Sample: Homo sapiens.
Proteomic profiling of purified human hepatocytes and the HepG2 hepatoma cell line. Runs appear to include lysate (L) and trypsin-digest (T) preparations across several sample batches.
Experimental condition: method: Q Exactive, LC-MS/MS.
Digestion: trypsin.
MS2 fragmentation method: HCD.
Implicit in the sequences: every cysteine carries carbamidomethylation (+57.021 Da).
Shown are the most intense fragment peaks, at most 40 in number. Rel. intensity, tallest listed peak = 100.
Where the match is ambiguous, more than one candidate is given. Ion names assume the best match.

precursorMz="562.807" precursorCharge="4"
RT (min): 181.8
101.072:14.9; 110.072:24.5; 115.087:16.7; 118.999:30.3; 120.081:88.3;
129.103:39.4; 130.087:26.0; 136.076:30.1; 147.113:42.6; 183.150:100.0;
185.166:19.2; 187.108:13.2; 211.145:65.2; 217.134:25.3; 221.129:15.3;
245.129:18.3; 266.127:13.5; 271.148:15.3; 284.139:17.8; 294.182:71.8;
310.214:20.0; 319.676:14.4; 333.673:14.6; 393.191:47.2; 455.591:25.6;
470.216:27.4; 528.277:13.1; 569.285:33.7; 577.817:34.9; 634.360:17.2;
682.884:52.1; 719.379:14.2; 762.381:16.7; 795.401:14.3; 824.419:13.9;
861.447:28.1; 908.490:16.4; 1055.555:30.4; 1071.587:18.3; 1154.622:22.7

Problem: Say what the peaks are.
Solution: 101.072 [immonium Q], 110.072 [immonium H], 120.081 [immonium F], 129.103 [y1-H2O], 130.087 [y1-NH3], 147.113 [y1], 183.150 [internal PI-CO], 211.145 [internal PI], 217.134 [internal PF-CO], 245.129 [internal PF], 266.127 [internal HQ], 294.182 [y2], 310.214 [internal PIV], 333.673 [b6++], 455.591 [y11+++], 470.216 [b4], 528.277 [y8++], 569.285 [b5], 577.817 [y9++], 634.360 [y10++], 682.884 [y11++], 795.401 [y6], 908.490 [y7], 1055.555 [y8], 1154.622 [y9]

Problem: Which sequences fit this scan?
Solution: GFHQVPFAPIVFIERTDFK
Est. probability: 0.99
Lower-ranked matches: n/a

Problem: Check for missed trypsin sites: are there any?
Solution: 1 skipped, after R15.

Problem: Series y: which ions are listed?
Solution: y1, y2, y6, y7, y8, y9, y10 and y11.